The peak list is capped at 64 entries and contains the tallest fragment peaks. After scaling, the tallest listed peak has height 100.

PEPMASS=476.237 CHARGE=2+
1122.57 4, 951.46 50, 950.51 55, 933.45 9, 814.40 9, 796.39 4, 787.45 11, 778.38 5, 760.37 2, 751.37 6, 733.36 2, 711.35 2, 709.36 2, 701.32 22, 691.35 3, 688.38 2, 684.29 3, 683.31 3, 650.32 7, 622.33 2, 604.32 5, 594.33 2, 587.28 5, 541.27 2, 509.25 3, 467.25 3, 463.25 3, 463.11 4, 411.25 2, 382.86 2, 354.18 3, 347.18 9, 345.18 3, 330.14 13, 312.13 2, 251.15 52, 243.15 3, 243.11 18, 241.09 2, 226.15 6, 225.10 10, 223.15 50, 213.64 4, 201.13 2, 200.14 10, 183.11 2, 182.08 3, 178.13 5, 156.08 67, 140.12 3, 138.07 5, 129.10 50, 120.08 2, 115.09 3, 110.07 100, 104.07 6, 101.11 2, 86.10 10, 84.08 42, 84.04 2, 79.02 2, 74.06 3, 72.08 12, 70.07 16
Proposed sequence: HLNGSISSH
Posterior probability: 0.99
Modifications: none
Monoisotopic mass: 950.4570 Da
Backbone bonds with an ion: 7 of 8
Protein match: N6-Methyl-AMP deaminase (MAPDA, Q6DHV7)
Location: 26-34
Taxon: Homo sapiens
Precursor neutral mass: 950.459 Da
Peak assignments:
imm(L/I): 86.10
imm(H): 110.07
y1-H2O: 138.07
y1: 156.08
a2: 223.15
y2-H2O: 225.10
y2: 243.11
b2: 251.15
y3-H2O: 312.13
y3: 330.14
internal GSIS: 345.18
b3-H2O: 347.18
b5: 509.25
y6: 587.28
a6: 594.33
b6-H2O: 604.32
b6: 622.33
y7-H2O: 683.31
y7-NH3: 684.29
b7-H2O: 691.35
y7: 701.32
b7: 709.36
b8-H2O: 778.38
b8: 796.39
y8: 814.40
precursor: 951.46

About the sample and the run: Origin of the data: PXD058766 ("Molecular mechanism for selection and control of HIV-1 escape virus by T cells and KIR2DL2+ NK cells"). Organisms in this study: Homo sapiens and Human immunodeficiency virus 1. The study examines how HLA-C*12:02-restricted CD8+ T cells select an HIV-1 Pol escape mutant (PolV472A) and how KIR2DL2+ NK cells recognise cells infected with it. HLA class I immunopeptidomes were profiled from CD4.221-C*12:02 cells infected with wild-type NL4-3 or the PolV472A mutant virus, each sample split into odd and even HPLC fraction pools. The sample: strain: CD4.221-C*12:02; material: B lymphoblastoid cells; treatment: HIV-1 NL4-3 infection; genotype: virus wild type; time: 3 days post infection; extract: HLA class I peptides (W6/32 immunoprecipitation); fraction: odd fraction pool. Data were acquired on peptides that had not been treated with a protease. Acquisition was done on Q Exactive HF.